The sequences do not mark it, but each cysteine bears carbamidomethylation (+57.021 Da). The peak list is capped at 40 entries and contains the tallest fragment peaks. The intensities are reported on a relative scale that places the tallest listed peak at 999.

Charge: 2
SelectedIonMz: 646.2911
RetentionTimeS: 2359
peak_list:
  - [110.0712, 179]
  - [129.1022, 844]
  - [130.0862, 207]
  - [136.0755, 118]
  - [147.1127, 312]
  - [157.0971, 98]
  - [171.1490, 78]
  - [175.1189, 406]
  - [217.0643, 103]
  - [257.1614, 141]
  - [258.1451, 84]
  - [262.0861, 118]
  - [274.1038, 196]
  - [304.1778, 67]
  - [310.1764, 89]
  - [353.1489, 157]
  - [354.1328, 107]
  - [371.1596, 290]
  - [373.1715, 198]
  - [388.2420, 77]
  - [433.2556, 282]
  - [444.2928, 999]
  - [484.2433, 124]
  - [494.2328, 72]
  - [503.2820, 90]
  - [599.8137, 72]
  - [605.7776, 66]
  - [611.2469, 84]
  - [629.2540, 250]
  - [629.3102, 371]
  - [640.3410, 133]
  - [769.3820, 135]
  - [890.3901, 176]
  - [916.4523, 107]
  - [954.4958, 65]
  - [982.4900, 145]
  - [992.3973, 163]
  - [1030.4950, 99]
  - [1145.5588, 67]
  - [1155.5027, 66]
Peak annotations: 147.11 y1, 503.28 y4, 640.34 y5, 769.38 y6, 916.45 y7, 1030.50 y8, 262.09 b2, 129.10 y1-18, 130.09 y1-17, 258.15 y2-18, 110.07 immonium H
Shortlist: {"M[Oxidation]NNFEHNLEK": 0.99}
Chemical formula: C54H82N16O19S
Theoretical neutral mass: 1290.5663 Da
Matched intensity: 31%
Bonds covered: 6 of 9

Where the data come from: Proteins were cut into peptides with trypsin. Peptides were fragmented with HCD and the spectra were recorded on Orbitrap Exploris 480.